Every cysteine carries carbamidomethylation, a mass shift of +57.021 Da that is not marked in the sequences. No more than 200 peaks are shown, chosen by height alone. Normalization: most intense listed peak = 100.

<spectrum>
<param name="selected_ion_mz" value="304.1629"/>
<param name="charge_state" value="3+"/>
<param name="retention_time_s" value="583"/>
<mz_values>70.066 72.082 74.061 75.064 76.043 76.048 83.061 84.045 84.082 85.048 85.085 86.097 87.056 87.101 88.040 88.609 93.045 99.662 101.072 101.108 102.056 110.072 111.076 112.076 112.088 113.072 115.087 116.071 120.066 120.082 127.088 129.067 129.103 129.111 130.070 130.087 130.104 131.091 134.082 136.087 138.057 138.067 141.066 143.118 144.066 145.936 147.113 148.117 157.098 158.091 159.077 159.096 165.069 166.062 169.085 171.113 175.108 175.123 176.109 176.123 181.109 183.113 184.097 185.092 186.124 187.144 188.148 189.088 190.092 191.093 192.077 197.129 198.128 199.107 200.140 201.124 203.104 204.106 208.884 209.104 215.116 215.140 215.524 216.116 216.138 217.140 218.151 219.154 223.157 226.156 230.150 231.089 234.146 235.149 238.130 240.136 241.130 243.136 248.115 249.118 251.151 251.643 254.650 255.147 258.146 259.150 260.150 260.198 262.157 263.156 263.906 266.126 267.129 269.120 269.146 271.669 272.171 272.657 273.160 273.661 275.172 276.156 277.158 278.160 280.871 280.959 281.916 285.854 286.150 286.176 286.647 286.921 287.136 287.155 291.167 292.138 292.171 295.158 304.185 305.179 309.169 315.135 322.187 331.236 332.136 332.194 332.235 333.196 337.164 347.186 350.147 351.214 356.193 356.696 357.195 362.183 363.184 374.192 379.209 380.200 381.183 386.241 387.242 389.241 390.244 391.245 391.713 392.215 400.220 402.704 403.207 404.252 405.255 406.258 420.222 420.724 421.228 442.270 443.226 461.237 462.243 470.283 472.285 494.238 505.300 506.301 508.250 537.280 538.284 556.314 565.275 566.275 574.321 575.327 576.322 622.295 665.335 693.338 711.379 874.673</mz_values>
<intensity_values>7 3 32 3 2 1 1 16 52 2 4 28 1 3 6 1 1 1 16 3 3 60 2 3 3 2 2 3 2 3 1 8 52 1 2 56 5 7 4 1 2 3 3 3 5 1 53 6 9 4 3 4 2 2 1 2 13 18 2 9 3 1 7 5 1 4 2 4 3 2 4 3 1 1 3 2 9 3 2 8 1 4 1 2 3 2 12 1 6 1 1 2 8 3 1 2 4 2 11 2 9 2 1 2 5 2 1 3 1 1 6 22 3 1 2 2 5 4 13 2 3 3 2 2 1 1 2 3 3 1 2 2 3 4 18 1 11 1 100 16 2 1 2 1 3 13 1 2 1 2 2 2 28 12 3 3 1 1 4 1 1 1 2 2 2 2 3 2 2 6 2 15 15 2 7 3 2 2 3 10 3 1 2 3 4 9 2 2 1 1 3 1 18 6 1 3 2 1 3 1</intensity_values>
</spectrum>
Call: AGAHLQ[Deamidated]GGAK
Chance of being right: 99%
Competing matches: n/a
Mods: deamidation on Q6
Elemental formula: C38H63N13O13
Monoisotopic mass: 909.4668 Da
Precursor error: +0.0 ppm
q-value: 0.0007
From protein: Glyceraldehyde-3-phosphate dehydrogenase (GAPDH, P04406)
Residues: 108-117
Precursor neutral mass: 909.467 Da
Order taken from the database: none
Marked peaks:
  147.113 y1 +K
  74.061 y1^2
  218.151 y2 +A
  275.172 y3 +G
  332.194 y4 +G
  461.237 y5 +Q[Deamidated]
  574.321 y6 +L
  711.379 y7 +H
  356.193 y7^2
  391.713 y8^2 +A
  420.222 y9^2 +G
  129.067 b2 +AG
  337.164 b4 +AH
  169.085 b4^2
  693.338 b8
  129.103 y1-H2O
  130.087 y1-NH3
  200.140 y2-H2O
  201.124 y2-NH3
  258.146 y3-NH3
  101.072 a2
  309.169 a4
  665.335 a8
  181.109 internal AH-CO
  209.104 internal AH
  215.140 internal LQ[Deamidated]-CO
  223.157 internal HL-CO
  243.136 internal LQ[Deamidated]
  251.151 internal HL
  266.126 internal GAH
  322.187 internal AHL
  379.209 internal GAHL
  84.082 imm(K-NH3)
  86.097 imm(L/I)
  101.108 imm(K)
  110.072 imm(H)
  85.085 imm(K-NH3) iso1
  87.101 imm(L/I) iso1
  111.076 imm(H) iso1
  130.070 b2 iso1
  131.091 y1-NH3 iso1
  148.117 y1 iso1
  219.154 y2 iso1
  259.150 y3-NH3 iso1
  267.129 internal GAH iso1
  333.196 y4 iso1
  356.696 y7^2 iso1
  357.195 y7^2 iso2
  392.215 y8^2 iso1
  420.724 y9^2 iso1
  421.228 y9^2 iso2
  462.243 y5 iso1
  575.327 y6 iso1

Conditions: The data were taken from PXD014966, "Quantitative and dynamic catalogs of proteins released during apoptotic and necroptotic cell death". Organism of origin: Homo sapiens. Conditions of this sample: time: 7 h; method: label-free. Enzyme used for proteolysis: trypsin. Fragmentation technique: HCD.